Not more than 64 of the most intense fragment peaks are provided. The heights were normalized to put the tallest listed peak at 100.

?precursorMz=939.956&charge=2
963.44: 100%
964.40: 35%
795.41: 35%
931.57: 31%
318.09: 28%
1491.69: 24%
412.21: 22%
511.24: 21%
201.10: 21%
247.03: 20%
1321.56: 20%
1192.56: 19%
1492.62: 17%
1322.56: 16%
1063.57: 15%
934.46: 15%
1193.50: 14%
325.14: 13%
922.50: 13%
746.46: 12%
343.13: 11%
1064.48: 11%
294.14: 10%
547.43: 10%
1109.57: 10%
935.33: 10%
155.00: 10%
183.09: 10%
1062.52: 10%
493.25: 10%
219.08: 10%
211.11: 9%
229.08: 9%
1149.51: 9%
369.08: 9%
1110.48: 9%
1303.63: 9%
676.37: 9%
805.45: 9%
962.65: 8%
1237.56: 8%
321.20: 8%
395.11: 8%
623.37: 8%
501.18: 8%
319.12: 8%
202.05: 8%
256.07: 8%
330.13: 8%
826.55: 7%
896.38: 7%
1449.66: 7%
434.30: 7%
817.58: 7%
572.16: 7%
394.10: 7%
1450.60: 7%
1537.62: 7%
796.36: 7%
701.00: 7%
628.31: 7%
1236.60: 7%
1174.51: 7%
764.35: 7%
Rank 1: EVNSQEEEEEELLR(+10.01)K(+8.01) (99%)
Intensity explained: 34%
Cleavages seen: 13 of 14
Protein match: BRCA1-A complex subunit RAP80 (UIMC1, Q96RL1)
Position in protein: 98-112
Precursor neutral mass: 1877.897 Da
Order taken from the database: E1-V2
Marked peaks: b4-H2O 412.21; a2 201.10; y10 1321.56; y9 1192.56; y10 iso1 1322.56; y8 1063.57; y7 934.46; y9 iso1 1193.50; b3-H2O 325.14; b3 343.13; y8 iso1 1064.48; y4 547.43; y7 iso1 935.33; y1 155.00; b2-H2O 211.11; b2 229.08; y10-H2O 1303.63; y5 676.37; y6 805.45; y2 321.20; y11 1449.66; y3 434.30; y11 iso1 1450.60; y9-H2O 1174.51

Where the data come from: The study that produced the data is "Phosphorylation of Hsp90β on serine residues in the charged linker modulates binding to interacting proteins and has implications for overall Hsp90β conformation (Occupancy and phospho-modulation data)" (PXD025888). The sample under study is from Homo sapiens. The instrument was Orbitrap Fusion. Fragment tolerance: 0.5 m/z.